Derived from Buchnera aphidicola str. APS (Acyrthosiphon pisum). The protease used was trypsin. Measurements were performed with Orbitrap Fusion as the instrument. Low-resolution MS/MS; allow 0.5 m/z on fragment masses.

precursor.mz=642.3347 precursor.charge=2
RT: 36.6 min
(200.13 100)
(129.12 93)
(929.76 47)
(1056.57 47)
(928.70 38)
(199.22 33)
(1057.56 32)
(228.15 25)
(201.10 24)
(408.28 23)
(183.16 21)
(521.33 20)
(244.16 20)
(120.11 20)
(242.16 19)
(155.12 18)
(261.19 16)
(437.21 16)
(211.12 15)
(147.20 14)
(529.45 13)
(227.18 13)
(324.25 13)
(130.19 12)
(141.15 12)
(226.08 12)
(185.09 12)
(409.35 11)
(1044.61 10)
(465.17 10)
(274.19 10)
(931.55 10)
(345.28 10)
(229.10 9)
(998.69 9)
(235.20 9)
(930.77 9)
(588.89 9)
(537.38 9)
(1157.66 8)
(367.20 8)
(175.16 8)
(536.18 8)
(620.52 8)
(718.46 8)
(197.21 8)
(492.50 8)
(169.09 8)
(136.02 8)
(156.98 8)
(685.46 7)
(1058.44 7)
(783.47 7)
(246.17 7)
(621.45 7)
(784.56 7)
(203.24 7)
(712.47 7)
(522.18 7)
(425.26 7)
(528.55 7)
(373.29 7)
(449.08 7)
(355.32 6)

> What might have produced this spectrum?
NISDAYVIFNK, 99%

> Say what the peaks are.
147.20 = y1, 261.19 = y2, 408.28 = y3, 521.33 = y4, 620.52 = y5, 783.47 = y6, 1056.57 = y9, 228.15 = b2, 129.12 = y1-H2O, 244.16 = y2-NH3, 211.12 = b2-NH3, 200.13 = a2, 120.11 = imm(F), 136.02 = imm(Y), 522.18 = y4 isotope, 1057.56 = y9 isotope

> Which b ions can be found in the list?
b2.

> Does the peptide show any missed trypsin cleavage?
None.

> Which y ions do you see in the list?
y1, y2, y3, y4, y5, y6 and y9.

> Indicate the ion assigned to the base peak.
The peak at m/z 200.13 belongs to a2, i.e. the first 2 residues (NI), charge 1+, minus CO.